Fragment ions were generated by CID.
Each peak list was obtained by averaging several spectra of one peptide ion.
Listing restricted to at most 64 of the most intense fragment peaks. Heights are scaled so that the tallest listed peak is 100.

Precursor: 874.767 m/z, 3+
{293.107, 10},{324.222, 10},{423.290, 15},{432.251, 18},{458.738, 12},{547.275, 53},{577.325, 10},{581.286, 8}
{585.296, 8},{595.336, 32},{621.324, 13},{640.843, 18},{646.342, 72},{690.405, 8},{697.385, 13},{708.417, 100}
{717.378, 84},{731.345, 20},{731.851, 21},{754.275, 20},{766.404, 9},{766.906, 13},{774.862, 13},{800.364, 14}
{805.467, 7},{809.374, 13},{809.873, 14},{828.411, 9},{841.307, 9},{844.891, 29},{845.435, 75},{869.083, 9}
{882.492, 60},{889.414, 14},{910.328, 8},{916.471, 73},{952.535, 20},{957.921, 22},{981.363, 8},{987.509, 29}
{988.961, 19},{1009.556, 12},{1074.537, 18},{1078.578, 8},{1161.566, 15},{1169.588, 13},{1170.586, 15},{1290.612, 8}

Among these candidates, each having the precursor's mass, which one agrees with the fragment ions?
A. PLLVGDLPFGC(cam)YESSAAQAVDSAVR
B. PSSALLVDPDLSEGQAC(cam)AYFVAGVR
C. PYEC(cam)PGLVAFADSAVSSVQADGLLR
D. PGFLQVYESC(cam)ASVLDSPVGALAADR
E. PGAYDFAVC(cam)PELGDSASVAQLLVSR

A
Matched b and y fragment ions: 21 for A, 2 for B, 0 for C, 1 for D and 1 for E.

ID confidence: secure
Assigned peaks: 432.251 y4; 547.275 y5; 646.342 y6; 717.378 y7; 845.435 y8; 916.471 y9; 458.738 y9++; 987.509 y10; 1074.537 y11; 1161.566 y12; 581.286 y12++; 1290.612 y13; 957.921 y18++; 324.222 b3; 423.290 b4; 595.336 b6; 708.417 b7; 805.467 b8; 952.535 b9; 1009.556 b10; 1169.588 b11; 828.411 y8-NH3; 577.325 b6-H2O; 690.405 b7-H2O; 869.083 prec-NH3+++; 293.107 internal YE; 754.275 internal PFGC(cam)YE; 1170.586 b11 13C